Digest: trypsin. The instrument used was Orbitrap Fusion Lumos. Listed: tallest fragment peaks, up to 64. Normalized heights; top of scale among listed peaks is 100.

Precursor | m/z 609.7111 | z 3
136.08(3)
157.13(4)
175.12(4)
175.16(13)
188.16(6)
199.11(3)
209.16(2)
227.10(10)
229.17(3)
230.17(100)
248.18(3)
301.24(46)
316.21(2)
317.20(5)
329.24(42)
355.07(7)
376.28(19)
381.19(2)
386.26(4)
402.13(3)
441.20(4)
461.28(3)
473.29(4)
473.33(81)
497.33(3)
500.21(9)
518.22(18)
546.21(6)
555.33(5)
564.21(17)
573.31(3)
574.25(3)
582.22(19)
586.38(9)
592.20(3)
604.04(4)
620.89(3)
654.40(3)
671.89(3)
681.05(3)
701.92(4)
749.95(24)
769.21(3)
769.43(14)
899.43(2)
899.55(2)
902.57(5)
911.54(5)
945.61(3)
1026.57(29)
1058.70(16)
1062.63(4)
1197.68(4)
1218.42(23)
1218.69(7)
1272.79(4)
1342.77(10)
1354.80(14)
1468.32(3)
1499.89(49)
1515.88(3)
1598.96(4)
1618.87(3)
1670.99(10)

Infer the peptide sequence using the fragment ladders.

With m/z 609.7111 and charge 3+, the precursor has a neutral mass of 1826.111 Da.

y ladder, read from the C-terminal end, beginning with water plus a proton (19.018):
y1 376.28: +357.26 = K(+229.16)
y2 473.33: +97.05 = P
y4 945.61: +472.28 = a gap that fits D + K(+229.16) (order open)
y5 1058.70: +113.09 = L/I
y7 1272.79: +214.09 = a gap that fits D + V (order open)
Gap from the last y ion to MH+: 554.33 = an unread stretch

Reading from the N-terminal end, the b series starts at a proton (1.007):
b1 329.24: +328.23 = V with the terminal +229.16
b3 555.33: +226.09 = a gap that fits E + P (order open)
b4 654.40: +99.07 = V
b5 769.43: +115.03 = D
b? 1354.80: +585.37 = an unread stretch
Delta mass, final b ion to full peptide (MH+ minus water): 454.31 = a gap that fits K(+229.16) + P (order open)

The steps fix (tmt)-V[226.09]VDL[472.28]PK(tmt), where a mass stands for residues that they leave open. Any L could be I.

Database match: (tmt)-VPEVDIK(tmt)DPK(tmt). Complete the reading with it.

226.09 Da is PE, whose residues add up to 226.095.
472.28 Da is K(tmt)D, whose residues add up to 472.285.
Peptide mass: 1826.112 Da (calculated).

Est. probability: 99%
Identified fragments: 376.28 y1 +K(tmt); 473.33 y2 +P; 945.61 y4 +K(tmt)D; 1058.70 y5 +I; 1272.79 y7 +VD; 749.95 y9^2+ +PE; 329.24 b1 +(tmt)-V; 555.33 b3 +PE; 654.40 b4 +V; 769.43 b5 +D; 1354.80 b8 +IK(tmt)D; 301.24 a1; 441.20 internal PEVD; 586.38 internal DIK(tmt); 911.54 internal PEVDIK(tmt); 230.17 cleaved tag